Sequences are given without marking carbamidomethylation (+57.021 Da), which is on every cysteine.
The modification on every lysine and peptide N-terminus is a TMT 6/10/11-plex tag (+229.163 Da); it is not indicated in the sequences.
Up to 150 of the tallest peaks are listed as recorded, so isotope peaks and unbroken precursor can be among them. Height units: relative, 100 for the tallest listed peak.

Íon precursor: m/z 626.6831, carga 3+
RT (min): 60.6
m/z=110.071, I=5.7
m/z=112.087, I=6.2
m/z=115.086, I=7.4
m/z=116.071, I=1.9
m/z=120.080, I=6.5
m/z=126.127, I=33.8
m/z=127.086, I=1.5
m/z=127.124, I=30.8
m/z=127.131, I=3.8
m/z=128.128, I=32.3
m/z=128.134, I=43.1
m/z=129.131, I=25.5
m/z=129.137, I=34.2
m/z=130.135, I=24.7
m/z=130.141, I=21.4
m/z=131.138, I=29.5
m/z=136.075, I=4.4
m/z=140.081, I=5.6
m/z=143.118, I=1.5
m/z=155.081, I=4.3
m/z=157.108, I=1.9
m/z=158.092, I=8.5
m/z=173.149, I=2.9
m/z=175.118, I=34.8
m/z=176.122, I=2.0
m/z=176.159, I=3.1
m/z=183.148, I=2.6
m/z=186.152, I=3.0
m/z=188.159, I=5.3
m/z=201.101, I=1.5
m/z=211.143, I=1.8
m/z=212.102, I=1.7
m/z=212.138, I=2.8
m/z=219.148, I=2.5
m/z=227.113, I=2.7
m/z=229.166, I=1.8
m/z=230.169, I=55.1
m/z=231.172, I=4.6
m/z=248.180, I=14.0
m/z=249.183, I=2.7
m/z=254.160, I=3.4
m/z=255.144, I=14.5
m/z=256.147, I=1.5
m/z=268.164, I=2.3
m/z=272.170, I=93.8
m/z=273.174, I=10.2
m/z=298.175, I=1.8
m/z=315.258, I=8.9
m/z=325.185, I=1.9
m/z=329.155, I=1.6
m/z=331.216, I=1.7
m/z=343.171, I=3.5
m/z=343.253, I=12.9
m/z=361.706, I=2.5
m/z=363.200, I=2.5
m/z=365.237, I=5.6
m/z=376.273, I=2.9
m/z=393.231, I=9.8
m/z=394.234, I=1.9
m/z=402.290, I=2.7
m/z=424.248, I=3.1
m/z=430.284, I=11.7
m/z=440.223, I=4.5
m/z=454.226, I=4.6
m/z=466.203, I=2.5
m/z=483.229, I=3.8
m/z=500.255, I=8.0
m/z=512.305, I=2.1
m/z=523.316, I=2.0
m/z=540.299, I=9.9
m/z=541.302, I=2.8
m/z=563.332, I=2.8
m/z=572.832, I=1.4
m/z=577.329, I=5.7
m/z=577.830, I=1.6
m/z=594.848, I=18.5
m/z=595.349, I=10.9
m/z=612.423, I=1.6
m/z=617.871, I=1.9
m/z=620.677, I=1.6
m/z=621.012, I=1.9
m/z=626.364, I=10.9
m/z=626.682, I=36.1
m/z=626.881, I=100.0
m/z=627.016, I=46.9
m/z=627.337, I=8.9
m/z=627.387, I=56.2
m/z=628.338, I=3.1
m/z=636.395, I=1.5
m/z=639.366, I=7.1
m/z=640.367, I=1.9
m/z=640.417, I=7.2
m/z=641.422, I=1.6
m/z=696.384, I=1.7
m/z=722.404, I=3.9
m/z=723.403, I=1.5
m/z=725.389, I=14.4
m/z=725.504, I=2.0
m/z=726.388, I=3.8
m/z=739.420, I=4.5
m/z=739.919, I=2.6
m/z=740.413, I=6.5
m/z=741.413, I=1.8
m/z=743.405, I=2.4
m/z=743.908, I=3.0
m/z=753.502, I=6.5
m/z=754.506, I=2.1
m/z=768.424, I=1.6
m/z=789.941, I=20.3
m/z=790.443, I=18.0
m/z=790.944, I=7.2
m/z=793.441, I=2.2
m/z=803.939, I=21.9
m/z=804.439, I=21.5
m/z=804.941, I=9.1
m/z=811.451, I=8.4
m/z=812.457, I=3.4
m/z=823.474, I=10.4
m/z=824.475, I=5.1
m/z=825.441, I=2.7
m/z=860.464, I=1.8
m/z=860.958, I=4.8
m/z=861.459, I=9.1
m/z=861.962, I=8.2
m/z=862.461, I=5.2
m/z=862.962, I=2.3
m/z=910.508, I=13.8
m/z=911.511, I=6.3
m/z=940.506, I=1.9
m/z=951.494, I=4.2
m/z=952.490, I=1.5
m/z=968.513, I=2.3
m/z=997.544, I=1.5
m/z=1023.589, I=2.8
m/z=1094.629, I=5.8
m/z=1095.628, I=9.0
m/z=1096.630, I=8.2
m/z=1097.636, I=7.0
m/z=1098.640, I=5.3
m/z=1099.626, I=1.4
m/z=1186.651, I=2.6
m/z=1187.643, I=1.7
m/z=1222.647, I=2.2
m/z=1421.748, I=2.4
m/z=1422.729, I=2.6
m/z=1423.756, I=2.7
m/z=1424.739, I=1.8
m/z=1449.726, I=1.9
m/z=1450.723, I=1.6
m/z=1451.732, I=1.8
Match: YFVTAVSRPGLGEPR [0.99]
Modifications: only the fixed ones
Formula: C83[13C]4H137N22[15N]O23
Matched intensity: 59%
Bonds covered: 11 of 14
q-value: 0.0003
Neutral mass: 1877.027 Da
Order not fixed by the main ion series: P9-G12
Interpreted peaks: 272.170 is y2 | 230.169 is whole tag | 627.016 is p 3+ isotope | 128.134 is tag reporter | 626.682 is p 3+ | 175.118 is y1 | 129.137 is tag reporter | 126.127 is tag reporter | 128.128 is tag reporter | 127.124 is tag reporter | 131.138 is tag reporter | 129.131 is tag reporter | 130.135 is tag reporter | 803.939 is b13 2+ | 804.439 is b13 2+ isotope | 130.141 is tag reporter | 255.144 is y2-NH3 | 725.389 is y7 | 273.174 is y2 isotope | 540.299 is b2 | 393.231 is b1 | 804.941 is b13 2+ 2nd isotope | 158.092 is y1-NH3 | 811.451 is b5 | 639.366 is b3 | 120.080 is imm(F) | 740.413 is b4 | 112.087 is imm(R-NH3) | 577.329 is b8 2+ | 365.237 is a1 | 454.226 is internal-PGLGE | 231.172 is whole tag isotope | 440.223 is y4-H2O | 739.420 is b12 2+ | 136.075 is imm(Y) | 155.081 is internal-PG | 951.494 is y9-NH3 | 722.404 is b4-H2O | 726.388 is y7 isotope | 127.131 is tag reporter | 254.160 is y2-H2O | 812.457 is b5 isotope | 743.908 is y14 2+ isotope | 541.302 is b2 isotope | 739.919 is b12 2+ isotope | 363.200 is y7 2+ | 743.405 is y14 2+ | 268.164 is internal-PGL | 968.513 is y9 | 1222.647 is y12-NH3 | 793.441 is b5-H2O | 512.305 is a2 | 176.122 is y1 isotope | 640.367 is b3 isotope | 325.185 is internal-PGLG | 157.108 is y1-H2O | 394.234 is b1 isotope | 621.012 is p-H2O 3+ isotope | 741.413 is b4 isotope | 620.677 is p-H2O 3+ | 577.830 is b8 2+ isotope | 997.544 is b7 | 256.147 is y2-NH3 isotope | 952.490 is y9-NH3 isotope | 723.403 is b4-H2O isotope | 127.086 is internal-PG-CO

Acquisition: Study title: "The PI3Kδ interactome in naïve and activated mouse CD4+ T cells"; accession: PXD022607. Species of origin: Mus musculus. The proteins had been digested by trypsin. Acquisition: HCD on Q Exactive Plus.